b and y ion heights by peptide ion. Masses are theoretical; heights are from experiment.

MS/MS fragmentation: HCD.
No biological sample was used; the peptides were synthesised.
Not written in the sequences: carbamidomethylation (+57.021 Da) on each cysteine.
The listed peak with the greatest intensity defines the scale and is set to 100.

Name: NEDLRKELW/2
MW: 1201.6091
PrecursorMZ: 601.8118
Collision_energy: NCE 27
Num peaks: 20
205.097 48 y1
244.093 30 b2
318.181 32 y2
359.120 15 b3
422.756 20 y6²⁺
443.225 24 b7²⁺
447.224 2 y3
472.204 2 b4
480.269 33 y7²⁺
499.767 100 b8²⁺
544.790 26 y8²⁺
575.319 6 y4
628.305 9 b5
731.420 9 y5
756.400 14 b6
844.504 19 y6
885.442 31 b7
959.531 35 y7
998.527 28 b8
1088.573 3 y8

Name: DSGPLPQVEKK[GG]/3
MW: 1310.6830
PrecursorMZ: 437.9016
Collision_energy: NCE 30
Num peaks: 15
203.066 21 b2
260.088 1 b3
261.156 11 y1
357.140 9 b4
389.251 14 y2
421.740 100 y6²⁺
470.225 9 b5
478.282 7 y7²⁺
518.293 18 y3
526.809 5 y8²⁺
555.319 3 y9²⁺
617.362 37 y4
745.420 11 y5
842.473 70 y6
955.557 4 y7

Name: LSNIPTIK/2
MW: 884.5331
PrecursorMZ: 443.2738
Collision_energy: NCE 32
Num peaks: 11
147.113 8 y1
201.123 16 b2
260.197 12 y2
315.166 13 b3
361.245 6 y3
428.250 1 b4
458.297 100 y4
571.381 11 y5
626.351 2 b6
685.424 24 y6
772.456 53 y7

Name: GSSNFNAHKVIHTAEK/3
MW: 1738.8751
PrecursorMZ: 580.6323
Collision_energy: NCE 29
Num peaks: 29
145.061 22 b2
147.113 15 y1
276.155 6 y2
293.153 5 y5²⁺
346.136 2 b4
347.193 4 y3
349.695 3 y6²⁺
399.229 3 y7²⁺
448.240 12 y4
463.277 4 y8²⁺
493.204 4 b5
521.757 4 b10²⁺
531.806 11 y9²⁺
567.325 9 y10²⁺
578.299 2 b11²⁺
585.299 16 y5
624.346 30 y11²⁺
697.352 2 b13²⁺
697.881 36 y12²⁺
698.383 56 y6
732.871 3 b14²⁺
754.902 56 y13²⁺
797.452 16 y7
798.418 100 y14²⁺
815.343 2 b8
925.547 7 y8
943.438 2 b9
1062.605 3 y9
1133.643 2 y10

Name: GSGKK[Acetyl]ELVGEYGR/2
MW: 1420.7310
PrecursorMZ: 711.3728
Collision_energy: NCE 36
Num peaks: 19
145.061 1 b2
175.119 12 y1
232.140 7 y2
330.177 5 b4
395.204 30 y3
500.283 21 b5
524.246 7 y4
581.268 65 y5
610.835 12 y10²⁺
629.325 12 b6
639.346 7 y11²⁺
680.336 54 y6
682.862 1 y12²⁺
742.409 7 b7
793.420 64 y7
841.478 2 b8
922.463 96 y8
1092.568 100 y9
1277.685 2 y11

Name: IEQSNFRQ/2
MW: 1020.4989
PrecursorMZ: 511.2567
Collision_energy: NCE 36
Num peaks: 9
147.076 12 y1
243.134 27 b2
303.178 13 y2
371.193 3 b3
450.246 19 y3
564.289 17 y4
651.321 91 y5
779.379 100 y6
908.422 68 y7

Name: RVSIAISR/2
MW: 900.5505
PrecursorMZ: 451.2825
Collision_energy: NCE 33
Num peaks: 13
175.119 100 y1
256.177 3 b2
262.151 7 y2
343.209 6 b3
375.235 6 y3
446.272 16 y4
456.293 13 b4
527.330 65 b5
559.356 9 y5
640.414 40 b6
646.388 54 y6
727.446 28 b7
745.457 56 y7

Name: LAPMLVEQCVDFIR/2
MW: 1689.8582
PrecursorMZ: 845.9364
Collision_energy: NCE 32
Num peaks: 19
175.119 18 y1
185.128 7 b2
282.181 11 b3
288.203 7 y2
413.222 6 b4
435.271 26 y3
526.306 7 b5
550.298 14 y4
625.374 5 b6
649.367 7 y5
753.876 24 y12²⁺
789.394 7 y13²⁺
809.397 29 y6
937.456 47 y7
1066.499 100 y8
1165.567 90 y9
1278.651 62 y10
1409.692 16 y11
1506.744 20 y12

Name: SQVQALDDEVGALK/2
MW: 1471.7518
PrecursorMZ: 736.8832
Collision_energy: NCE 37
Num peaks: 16
147.113 7 y1
216.098 100 b2
260.197 9 y2
315.166 15 b3
331.234 5 y3
388.255 28 y4
443.225 2 b4
487.324 14 y5
514.262 2 b5
616.366 8 y6
731.393 9 y7
846.420 13 y8
959.504 13 y9
1030.542 17 y10
1158.600 4 y11
1257.668 5 y12

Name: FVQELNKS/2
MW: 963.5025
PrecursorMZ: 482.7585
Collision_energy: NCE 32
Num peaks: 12
106.050 6 y1
231.140 2 y4²⁺
234.145 44 y2
247.144 62 b2
348.188 60 y3
359.690 4 y6²⁺
375.203 20 b3
461.272 42 y4
504.245 12 b4
590.314 44 y5
718.373 100 y6
817.441 36 y7

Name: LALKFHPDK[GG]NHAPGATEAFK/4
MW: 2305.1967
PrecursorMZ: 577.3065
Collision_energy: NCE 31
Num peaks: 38
147.113 13 y1
185.128 23 b2
294.181 7 y2
298.213 2 b3
355.721 4 b6²⁺
365.218 8 y3
410.714 80 y8²⁺
426.307 2 b4
446.232 5 y9²⁺
472.590 13 b11³⁺
494.261 3 y4
496.269 47 b12³⁺
528.620 3 b13³⁺
532.930 6 y14³⁺
571.306 5 b15³⁺
573.376 3 b5
595.309 14 y5
604.988 3 b16³⁺
627.639 6 y16³⁺
648.003 4 b17³⁺
666.346 11 y6
670.338 14 y17³⁺
671.682 4 b18³⁺
692.852 5 y12²⁺
708.032 26 y18³⁺
708.381 42 b11²⁺
710.435 18 b6
723.367 20 y7
731.711 26 y19³⁺
743.899 30 b12²⁺
750.365 6 y13²⁺
798.892 27 y14²⁺
820.420 100 y8
867.421 6 y15²⁺
891.457 7 y9
940.956 5 y16²⁺
971.500 3 b17²⁺
1007.019 3 b18²⁺